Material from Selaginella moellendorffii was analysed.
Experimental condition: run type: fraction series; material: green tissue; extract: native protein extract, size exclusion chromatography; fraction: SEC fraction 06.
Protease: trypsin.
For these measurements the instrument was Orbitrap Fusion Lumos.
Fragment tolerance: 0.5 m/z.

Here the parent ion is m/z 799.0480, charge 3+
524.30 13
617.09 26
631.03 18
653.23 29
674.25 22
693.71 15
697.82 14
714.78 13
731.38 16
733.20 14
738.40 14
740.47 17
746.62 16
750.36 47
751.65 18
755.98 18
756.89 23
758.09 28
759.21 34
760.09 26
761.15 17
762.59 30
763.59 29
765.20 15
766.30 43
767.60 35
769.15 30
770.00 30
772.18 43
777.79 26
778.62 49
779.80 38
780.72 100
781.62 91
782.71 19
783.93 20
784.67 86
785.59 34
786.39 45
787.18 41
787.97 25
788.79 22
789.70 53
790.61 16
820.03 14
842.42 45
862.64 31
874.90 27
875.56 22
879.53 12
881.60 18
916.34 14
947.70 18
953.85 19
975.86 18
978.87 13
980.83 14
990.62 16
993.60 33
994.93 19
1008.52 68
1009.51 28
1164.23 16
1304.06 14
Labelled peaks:
750.36  y8
879.53  y9 +E
993.60  y10 +N
617.09  y13(2+) +PAA
674.25  y14(2+) +N
758.09  y16(2+) +PA
881.60  b11
631.03  b15(2+)
759.21  b18(2+) +AAN
916.34  b22(2+)
Interpretation: AAQGGGEAAAPPANPAANEGAGFEAAK, strong, 90%
Modified residues: none; Formula: C101H155N31O37; Error: +0.9 ppm; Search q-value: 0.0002; Order not fixed by the main ion series: A1-P11, P12-A13, G20-G22, F23-K27